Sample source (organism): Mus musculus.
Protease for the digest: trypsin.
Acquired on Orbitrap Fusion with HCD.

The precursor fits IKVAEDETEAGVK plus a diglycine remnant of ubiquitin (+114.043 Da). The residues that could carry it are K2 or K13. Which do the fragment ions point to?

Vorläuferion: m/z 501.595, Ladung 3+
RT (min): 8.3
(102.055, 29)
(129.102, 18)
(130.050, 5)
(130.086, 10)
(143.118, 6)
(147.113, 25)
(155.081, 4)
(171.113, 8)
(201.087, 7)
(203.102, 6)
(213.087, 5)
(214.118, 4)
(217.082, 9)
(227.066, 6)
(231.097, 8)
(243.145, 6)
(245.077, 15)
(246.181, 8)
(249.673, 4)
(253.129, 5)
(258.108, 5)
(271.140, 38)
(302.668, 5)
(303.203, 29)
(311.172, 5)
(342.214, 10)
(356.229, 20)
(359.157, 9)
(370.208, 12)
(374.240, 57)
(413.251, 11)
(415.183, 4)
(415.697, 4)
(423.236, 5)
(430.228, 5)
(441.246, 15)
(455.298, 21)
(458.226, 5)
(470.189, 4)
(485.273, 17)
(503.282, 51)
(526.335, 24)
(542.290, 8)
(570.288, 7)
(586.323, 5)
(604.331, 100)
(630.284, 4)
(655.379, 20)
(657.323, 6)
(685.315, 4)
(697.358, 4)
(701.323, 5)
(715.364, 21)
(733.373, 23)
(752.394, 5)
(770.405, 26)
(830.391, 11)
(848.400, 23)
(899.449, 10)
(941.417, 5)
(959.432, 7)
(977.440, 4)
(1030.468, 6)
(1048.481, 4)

The position is K2, as in IK(gg)VAEDETEAGVK. y4 at 374.240, y5 at 503.282 and y6 at 604.331 will fit K2 but will not fit K13.

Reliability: very high
What each peak is: 102.055 [imm E] | 129.102 [y1-H2O] | 130.086 [y1-NH3] | 143.118 [VA-CO internal] | 147.113 [y1] | 171.113 [VA internal] | 201.087 [AE internal] | 203.102 [ET-CO internal] | 213.087 [ET-H2O internal] | 217.082 [ED-CO internal] | 227.066 [ED-H2O internal] | 231.097 [ET internal] | 245.077 [ED internal] | 246.181 [y2] | 258.108 [EAG internal] | 302.668 [y6(2+)] | 303.203 [y3] | 342.214 [K(gg)V internal] | 356.229 [b2] | 359.157 [TEAG internal] | 374.240 [y4] | 413.251 [K(gg)VA internal] | 415.183 [VAED internal] | 415.697 [y8-H2O(2+)] | 455.298 [b3] | 485.273 [y5-H2O] | 503.282 [y5] | 526.335 [b4] | 542.290 [K(gg)VAE internal] | 586.323 [y6-H2O] | 604.331 [y6] | 655.379 [b5] | 715.364 [y7-H2O] | 733.373 [y7] | 752.394 [b6-H2O] | 770.405 [b6] | 830.391 [y8-H2O] | 848.400 [y8] | 899.449 [b7] | 959.432 [y9-H2O] | 977.440 [y9] | 1030.468 [y10-H2O] | 1048.481 [y10]